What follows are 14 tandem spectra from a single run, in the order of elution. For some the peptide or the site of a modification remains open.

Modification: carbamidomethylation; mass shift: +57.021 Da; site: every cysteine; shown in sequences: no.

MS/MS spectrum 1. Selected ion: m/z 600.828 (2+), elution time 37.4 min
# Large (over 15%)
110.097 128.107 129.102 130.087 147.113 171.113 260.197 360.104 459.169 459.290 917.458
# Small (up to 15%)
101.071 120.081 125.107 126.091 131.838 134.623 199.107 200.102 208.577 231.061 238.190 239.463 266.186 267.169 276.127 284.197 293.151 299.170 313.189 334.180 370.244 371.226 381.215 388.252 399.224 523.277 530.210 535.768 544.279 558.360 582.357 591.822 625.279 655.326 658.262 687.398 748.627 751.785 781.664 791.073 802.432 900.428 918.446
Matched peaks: 147.113 -> y(1) +K; 260.197 -> y(2) +L; 388.252 -> y(3) +Q; 459.290 -> y(4) +A; 558.360 -> y(5) +V; 687.398 -> y(6) +E; 802.432 -> y(7) +D; 917.458 -> y(8) +D; 523.277 -> y(9)^2 +K; 284.197 -> b(2) +(+42.01)-LK; 399.224 -> b(3) +D; 129.102 -> y(1)-H2O; 130.087 -> y(1)-NH3; 370.244 -> y(3)-H2O; 900.428 -> y(8)-NH3; 266.186 -> b(2)-H2O; 267.169 -> b(2)-NH3; 381.215 -> b(3)-H2O; 625.279 -> b(5)-H2O; 128.107 -> a(1); 371.226 -> a(3); 591.822 -> prec-H2O^2; 171.113 -> internal-VA; 200.102 -> internal-AQ; 231.061 -> internal-DD; 299.170 -> internal-VAQ; 313.189 -> internal-AQL; 360.104 -> internal-DDE; 459.169 -> internal-DDEV; 101.071 -> imm(Q)
ID: (+42.01)-LKDDEVAQLK
ID confidence: 85%
Competing matches: LK(+42.01)DDEVAQLK [5%]
The site of the modification is ambiguous.
Explained intensity: 80%; Residues whose order the peaks leave open: none

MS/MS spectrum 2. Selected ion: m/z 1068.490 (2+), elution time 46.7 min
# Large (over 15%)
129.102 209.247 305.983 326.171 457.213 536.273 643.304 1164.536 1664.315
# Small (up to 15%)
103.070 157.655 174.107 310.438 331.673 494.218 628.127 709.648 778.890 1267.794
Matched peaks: 536.273 -> y(4); 1164.536 -> y(10); 326.171 -> b(3) +(+26.02)-LGE; 457.213 -> b(4) +M; 643.304 -> b(5) +W; 129.102 -> y(1)-H2O
ID: (+26.02)-LGEMWNNTAADDKQPYEK
ID confidence: 40%
Competing matches: anything else [60%]

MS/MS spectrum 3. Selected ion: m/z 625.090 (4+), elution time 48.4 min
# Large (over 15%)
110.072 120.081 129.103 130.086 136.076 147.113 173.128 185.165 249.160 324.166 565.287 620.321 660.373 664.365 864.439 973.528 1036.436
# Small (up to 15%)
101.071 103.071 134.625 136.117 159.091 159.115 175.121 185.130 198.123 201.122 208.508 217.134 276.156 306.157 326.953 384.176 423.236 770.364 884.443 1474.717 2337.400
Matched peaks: 147.113 -> y(1) +K; 276.156 -> y(2) +E; 620.321 -> y(5) +SKE; 864.439 -> y(7) +PF; 973.528 -> y(17)^2; 324.166 -> b(3) +SVH; 423.236 -> b(4) +V; 664.365 -> b(7) +AGL; 129.103 -> y(1)-H2O; 130.086 -> y(1)-NH3; 306.157 -> b(3)-H2O; 159.115 -> a(2); 173.128 -> internal-LS-CO; 201.122 -> internal-LS; 101.071 -> imm(Q); 110.072 -> imm(H); 120.081 -> imm(F); 159.091 -> imm(W)
ID: SVHVAGLSWVKPGSVQPFSKEEK as its M+1 isotope
ID confidence: 90%
Explained intensity: 56%; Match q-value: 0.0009; Residues whose order the peaks leave open: S1-H3, A5-G6, S8-Q16, P17-F18, S19-E21

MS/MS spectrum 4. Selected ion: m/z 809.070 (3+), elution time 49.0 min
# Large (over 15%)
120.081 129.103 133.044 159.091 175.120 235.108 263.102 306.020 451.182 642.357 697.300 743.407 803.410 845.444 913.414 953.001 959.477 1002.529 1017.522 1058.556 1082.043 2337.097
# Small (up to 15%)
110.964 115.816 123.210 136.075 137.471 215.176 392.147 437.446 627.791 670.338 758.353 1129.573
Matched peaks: 175.120 -> y(1) +R; 642.357 -> y(5); 743.407 -> y(6) +T; 959.477 -> y(8) +TD; 1058.556 -> y(9) +V; 845.444 -> y(15)^2; 953.001 -> y(17)^2 +SK; 1017.522 -> y(18)^2 +E; 1082.043 -> y(19)^2 +E; 263.102 -> b(2) +DF; 392.147 -> b(3) +E; 627.791 -> b(11)^2; 235.108 -> a(2); 803.410 -> prec-NH3^3; 120.081 -> imm(F)
ID: DFEESKGR(+14.02)GFSIVTDTPELQR
ID confidence: 80%
Competing matches: anything else [20%]

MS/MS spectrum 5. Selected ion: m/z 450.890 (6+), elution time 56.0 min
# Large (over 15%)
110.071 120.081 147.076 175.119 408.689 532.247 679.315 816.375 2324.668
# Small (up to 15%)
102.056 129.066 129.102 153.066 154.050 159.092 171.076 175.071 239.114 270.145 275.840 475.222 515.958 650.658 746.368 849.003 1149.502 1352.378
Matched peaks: 175.119 -> y(1) +R; 475.222 -> y(4) +GNE; 532.247 -> y(5) +G; 679.315 -> y(6) +F; 816.375 -> y(7) +H; 408.689 -> y(7)^2; 270.145 -> b(3)-H2O; 147.076 -> internal-SS-CO; 175.071 -> internal-SS; 239.114 -> internal-TH; 102.056 -> imm(E); 110.071 -> imm(H); 120.081 -> imm(F); 159.092 -> imm(W)
ID: LSSM(+15.99)DVTHAHLVNKFWHFGGNER as its M+2 isotope
ID confidence: 70%
Competing matches: LSSM(+15.99)DVTHAHLVN(+0.98)KFWHFGGNER as its M+1 isotope [10%]; anything else [20%]
The 1 Da shift has two readings: isotope or deamidation.

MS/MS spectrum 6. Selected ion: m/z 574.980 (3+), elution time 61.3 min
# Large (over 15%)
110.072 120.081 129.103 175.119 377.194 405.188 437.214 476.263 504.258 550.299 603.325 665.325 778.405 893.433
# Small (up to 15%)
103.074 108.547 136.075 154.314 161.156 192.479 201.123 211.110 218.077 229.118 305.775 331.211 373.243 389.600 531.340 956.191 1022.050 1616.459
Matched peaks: 175.119 -> y(1) +R; 437.214 -> y(3) +FD; 550.299 -> y(4) +I; 665.325 -> y(5) +D; 778.405 -> y(6) +L; 893.433 -> y(7) +D; 211.110 -> b(2) +LN(-17.03); 405.188 -> b(4) +GH; 504.258 -> b(5) +V; 603.325 -> b(6) +V; 377.194 -> a(4); 476.263 -> a(5); 201.123 -> internal-DL-CO; 229.118 -> internal-DL; 110.072 -> imm(H); 120.081 -> imm(F)
ID: LN(-17.03)GHVVVKDLDIFDR
ID confidence: 70%
Competing matches: anything else [30%]

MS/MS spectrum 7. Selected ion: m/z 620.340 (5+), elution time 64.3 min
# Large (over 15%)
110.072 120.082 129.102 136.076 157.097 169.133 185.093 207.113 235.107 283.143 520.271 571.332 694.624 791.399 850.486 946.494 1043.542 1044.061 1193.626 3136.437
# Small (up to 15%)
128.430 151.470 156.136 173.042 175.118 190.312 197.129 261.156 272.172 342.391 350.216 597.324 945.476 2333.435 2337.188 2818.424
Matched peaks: 175.118 -> y(1) +R; 272.172 -> y(2) +P; 571.332 -> y(4) +WL; 350.216 -> y(5)^2 +K; 1193.626 -> y(9); 597.324 -> y(9)^2; 945.476 -> y(16)^2; 1043.542 -> y(18)^2 +PV; 235.107 -> b(2) +AY; 520.271 -> y(8)-NH3^2; 207.113 -> a(2); 157.097 -> internal-SP-CO; 169.133 -> internal-PV-CO; 185.093 -> internal-SP; 197.129 -> internal-PV; 110.072 -> imm(H); 136.076 -> imm(Y)
ID: AYSPELIVHPVLDSPNAVHEVEKWLPR as its M+2 isotope
ID confidence: 90%
Explained intensity: 61%; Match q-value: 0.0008; Residues whose order the peaks leave open: A1-Y2, S3-H9, P10-V11, L12-V18, H19-E22, W24-L25

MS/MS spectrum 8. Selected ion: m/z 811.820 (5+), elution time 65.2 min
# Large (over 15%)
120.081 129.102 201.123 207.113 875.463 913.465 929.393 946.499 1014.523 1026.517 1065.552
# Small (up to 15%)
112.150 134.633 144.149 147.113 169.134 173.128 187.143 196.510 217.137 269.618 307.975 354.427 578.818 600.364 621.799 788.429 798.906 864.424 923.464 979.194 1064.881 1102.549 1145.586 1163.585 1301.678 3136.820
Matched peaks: 147.113 -> y(1) +K; 187.143 -> y(3)^2 +IL; 788.429 -> y(6) +HDY; 875.463 -> y(7) +S; 946.499 -> y(8) +A; 578.818 -> y(10)^2 +PL; 1301.678 -> y(25)^2; 1145.586 -> y(32)^3; 201.123 -> b(2) +LS; 1014.523 -> b(19)^2; 129.102 -> y(1)-H2O; 913.465 -> y(16)-NH3^2; 173.128 -> a(2); 120.081 -> imm(F)
ID: LSFGDTLQVQNIHGAFN(+0.98)ALGGADRLTSNPLASHDYILK
ID confidence: 40%
Competing matches: LSFGDTLQVQNIHGAFNALGGADRLTSNPLASHDYILK as its M+1 isotope [20%]; LSFGDTLQVQN(+0.98)IHGAFNALGGADRLTSNPLASHDYILK [10%]; anything else [30%]

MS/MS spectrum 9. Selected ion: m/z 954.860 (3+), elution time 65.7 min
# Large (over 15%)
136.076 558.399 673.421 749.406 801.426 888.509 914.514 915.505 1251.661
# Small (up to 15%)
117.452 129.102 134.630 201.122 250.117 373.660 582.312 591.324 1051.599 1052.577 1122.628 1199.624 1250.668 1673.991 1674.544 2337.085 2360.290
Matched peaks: 558.399 -> y(5); 673.421 -> y(6) +N(+0.98); 888.509 -> y(9) +SGA; 1051.599 -> y(10) +Y; 1122.628 -> y(11) +A; 1251.661 -> y(12) +E; 801.426 -> b(7); 914.514 -> b(8) +L; 1199.624 -> b(11) +PTS; 749.406 -> b(14)^2 +INA; 129.102 -> y(1)-H2O; 591.324 -> b(11)-H2O^2; 201.122 -> internal-SI; 136.076 -> imm(Y)
ID: ADRIITMLPTSINAIEAYSGAN(+0.98)GILKK as its M+1 isotope
ID confidence: 90%
Explained intensity: 67%; Residues whose order the peaks leave open: A1-M7, P9-S11, I12-A14, S19-A21, G23-K27

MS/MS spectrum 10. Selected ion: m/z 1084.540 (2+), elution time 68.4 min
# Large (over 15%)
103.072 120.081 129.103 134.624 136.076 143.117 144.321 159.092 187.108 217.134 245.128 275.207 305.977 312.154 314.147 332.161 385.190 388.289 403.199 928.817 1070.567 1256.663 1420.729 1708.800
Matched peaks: 275.207 -> y(2) +KK; 388.289 -> y(3) +L; 1070.567 -> y(8); 1256.663 -> y(9) +W; 312.154 -> b(3) +DVP; 129.103 -> y(1)-H2O; 187.108 -> a(2); 314.147 -> internal-PFS-H2O; 332.161 -> internal-PFS; 120.081 -> imm(F); 136.076 -> imm(Y); 159.092 -> imm(W)
ID: DVPFSAMYWYNYEILKK as its M+1 isotope
ID confidence: 90%
Explained intensity: 47%; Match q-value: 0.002; Residues whose order the peaks leave open: D1-P3, F4-Y8, Y10-I14

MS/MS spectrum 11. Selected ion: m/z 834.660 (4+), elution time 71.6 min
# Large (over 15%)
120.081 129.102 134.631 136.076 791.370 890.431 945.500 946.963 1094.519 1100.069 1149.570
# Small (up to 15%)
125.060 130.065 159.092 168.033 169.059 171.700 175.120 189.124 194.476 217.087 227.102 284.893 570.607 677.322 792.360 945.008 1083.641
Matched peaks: 175.120 -> y(1) +R; 677.322 -> y(5); 791.370 -> y(6) +N; 890.431 -> y(7) +V; 1094.519 -> y(9) +GF; 946.963 -> b(15)^2; 227.102 -> internal-PE; 120.081 -> imm(F); 136.076 -> imm(Y); 159.092 -> imm(W)
ID: FKLWYTLDRAPEAWDYGQGFVNEEMIR as its M+1 isotope
ID confidence: 85%
Competing matches: anything else [15%]
Explained intensity: 57%; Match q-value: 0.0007; Residues whose order the peaks leave open: F1-D15, Y16-Q18, G19-F20, E23-I26

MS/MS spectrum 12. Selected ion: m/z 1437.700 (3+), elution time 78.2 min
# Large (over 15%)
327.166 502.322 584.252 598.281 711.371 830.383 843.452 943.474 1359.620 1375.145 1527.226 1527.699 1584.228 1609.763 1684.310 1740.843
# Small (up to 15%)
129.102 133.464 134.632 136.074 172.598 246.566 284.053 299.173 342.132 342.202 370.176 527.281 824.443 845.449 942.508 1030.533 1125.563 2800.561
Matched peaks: 502.322 -> y(4); 843.452 -> y(7) +PED; 942.508 -> y(8) +V; 1359.620 -> y(11) +QEC; 1609.763 -> y(13) +HI; 1740.843 -> y(14) +M; 1527.699 -> y(27)^2; 1584.228 -> y(28)^2 +I; 1684.310 -> y(30)^2 +SL; 830.383 -> b(8); 943.474 -> b(9) +L; 129.102 -> y(1)-H2O; 327.166 -> b(4)-H2O; 1125.563 -> b(11)-H2O; 584.252 -> internal-PEDLE
ID: GSLSVEEQLSLISGCPN(+0.98)IQEAVEGAMHIQECVPEDLELK as its M+1 isotope
ID confidence: 55%
Competing matches: GSLSVEEQLSLISGCPNIQEAVEGAMHIQECVPEDLELK as its M+2 isotope [20%]; GSLSVEEQLSLISGCPNIQ(+0.98)EAVEGAMHIQECVPEDLELK as its M+1 isotope [15%]
The 1 Da shift has two readings: isotope or deamidation.

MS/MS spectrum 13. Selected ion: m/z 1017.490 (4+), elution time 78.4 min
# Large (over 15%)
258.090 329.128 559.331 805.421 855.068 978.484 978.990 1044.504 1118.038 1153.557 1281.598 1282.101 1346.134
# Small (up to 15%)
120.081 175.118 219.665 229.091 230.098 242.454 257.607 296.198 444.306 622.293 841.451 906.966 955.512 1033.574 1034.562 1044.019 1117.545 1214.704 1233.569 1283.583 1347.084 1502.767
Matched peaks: 175.118 -> y(1) +R; 444.306 -> y(3) +LR; 559.331 -> y(4) +D; 1033.574 -> y(8); 805.421 -> y(14)^2; 978.484 -> y(18)^2; 1044.019 -> y(19)^2 +M; 1117.545 -> y(20)^2 +F; 1281.598 -> y(23)^2 +PCA; 229.091 -> b(3) +GGN; 329.128 -> internal-APC; 120.081 -> imm(F); 978.990 -> y(18)^2 iso1; 1118.038 -> y(20)^2 iso1; 1282.101 -> y(23)^2 iso1
ID: GGNASNSCTVLSLLGAPCAFMGSMAPGHVADFVLDDLRR as its M+3 isotope
ID confidence: 75%
Competing matches: GGNASN(+0.98)SCTVLSLLGAPCAFMGSMAPGHVADFVLDDLRR as its M+2 isotope [10%]; anything else [15%]
The 1 Da shift has two readings: isotope or deamidation.

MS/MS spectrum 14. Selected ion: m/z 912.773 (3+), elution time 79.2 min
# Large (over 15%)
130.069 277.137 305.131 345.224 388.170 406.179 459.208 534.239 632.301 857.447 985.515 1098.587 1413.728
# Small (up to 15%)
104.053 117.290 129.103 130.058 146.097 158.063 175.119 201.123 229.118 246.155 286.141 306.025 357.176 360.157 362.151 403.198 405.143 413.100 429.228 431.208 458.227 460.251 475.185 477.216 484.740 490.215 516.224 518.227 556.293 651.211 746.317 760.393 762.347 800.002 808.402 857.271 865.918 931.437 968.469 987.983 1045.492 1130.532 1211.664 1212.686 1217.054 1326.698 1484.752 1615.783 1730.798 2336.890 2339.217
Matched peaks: 175.119 -> y(1) +R; 246.155 -> y(2) +A; 345.224 -> y(3) +V; 460.251 -> y(4) +D; 632.301 -> y(6) +GD; 760.393 -> y(7) +K; 857.447 -> y(8) +P; 429.228 -> y(8)^2; 985.515 -> y(9) +Q; 1098.587 -> y(10) +L; 1211.664 -> y(11) +I; 1326.698 -> y(12) +D; 1413.728 -> y(13) +S; 1484.752 -> y(14) +A; 1615.783 -> y(15) +M; 808.402 -> y(15)^2; 865.918 -> y(16)^2 +D; 931.437 -> y(17)^2 +M; 987.983 -> y(18)^2 +L; 1045.492 -> y(19)^2 +D; 1130.532 -> y(21)^2 +GI; 158.063 -> b(1) +(+26.02)-M; 305.131 -> b(2) +F; 406.179 -> b(3) +T; 477.216 -> b(4) +A; 534.239 -> b(5) +G; 762.347 -> b(7) +ID; 968.469 -> y(9)-NH3; 484.740 -> y(9)-NH3^2; 388.170 -> b(3)-H2O; 459.208 -> b(4)-H2O; 516.224 -> b(5)-H2O; 130.069 -> a(1); 277.137 -> a(2); 201.123 -> internal-ID-CO; 229.118 -> internal-ID; 286.141 -> internal-GID; 357.176 -> internal-AGID; 360.157 -> internal-DLM; 405.143 -> internal-DMAS; 475.185 -> internal-DLMD; 104.053 -> imm(M)
ID: (+26.02)-MFTAGIDLMDMASDILQPKGDDVAR
ID confidence: 90%
Explained intensity: 88%; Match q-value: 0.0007; Residues whose order the peaks leave open: G20-D21

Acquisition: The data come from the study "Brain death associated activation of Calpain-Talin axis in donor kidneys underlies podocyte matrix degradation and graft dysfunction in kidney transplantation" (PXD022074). This sample is of Homo sapiens origin. Sample details: run type: fraction series; material: kidney cortex biopsy, pooled; fraction: gel slice 17. Proteolysis was carried out with trypsin. Mass spectrometer used: Q Exactive HF.